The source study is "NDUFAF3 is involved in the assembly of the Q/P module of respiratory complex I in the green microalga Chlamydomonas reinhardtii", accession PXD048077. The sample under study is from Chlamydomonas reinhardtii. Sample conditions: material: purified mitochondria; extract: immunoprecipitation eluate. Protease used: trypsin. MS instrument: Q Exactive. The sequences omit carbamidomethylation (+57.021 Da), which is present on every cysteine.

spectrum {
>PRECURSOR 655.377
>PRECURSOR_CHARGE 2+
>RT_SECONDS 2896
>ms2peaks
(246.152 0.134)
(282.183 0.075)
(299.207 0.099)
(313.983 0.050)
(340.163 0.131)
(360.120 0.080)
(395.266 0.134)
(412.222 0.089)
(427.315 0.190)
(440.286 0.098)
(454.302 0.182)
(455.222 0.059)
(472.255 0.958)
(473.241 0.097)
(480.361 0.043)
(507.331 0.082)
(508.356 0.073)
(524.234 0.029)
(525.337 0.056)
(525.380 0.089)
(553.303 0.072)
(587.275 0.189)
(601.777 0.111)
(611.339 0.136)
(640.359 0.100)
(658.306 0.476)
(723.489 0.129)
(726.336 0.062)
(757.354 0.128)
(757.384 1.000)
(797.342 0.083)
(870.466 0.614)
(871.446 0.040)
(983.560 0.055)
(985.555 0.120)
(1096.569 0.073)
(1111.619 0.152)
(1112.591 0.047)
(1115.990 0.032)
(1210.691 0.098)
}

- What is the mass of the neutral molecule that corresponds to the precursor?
  M = (m/z − 1.00728) × 2 = 1308.739 Da.

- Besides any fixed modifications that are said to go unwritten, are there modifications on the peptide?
  Modifications to report: none.

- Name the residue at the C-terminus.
  The residue is arginine (R).

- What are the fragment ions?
  246.152 is y2 +AR, 472.255 is y4 +PE, 587.275 is y5 +D, 658.306 is y6 +A, 757.384 is y7 +V, 870.466 is y8 +L, 983.560 is y9 +L, 1111.619 is y11 +GA, 1210.691 is y12 +V, 440.286 is b5, 723.489 is b8 +LVA, 455.222 is y4-NH3

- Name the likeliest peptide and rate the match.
  1) VVGALLVADPEAR, 99%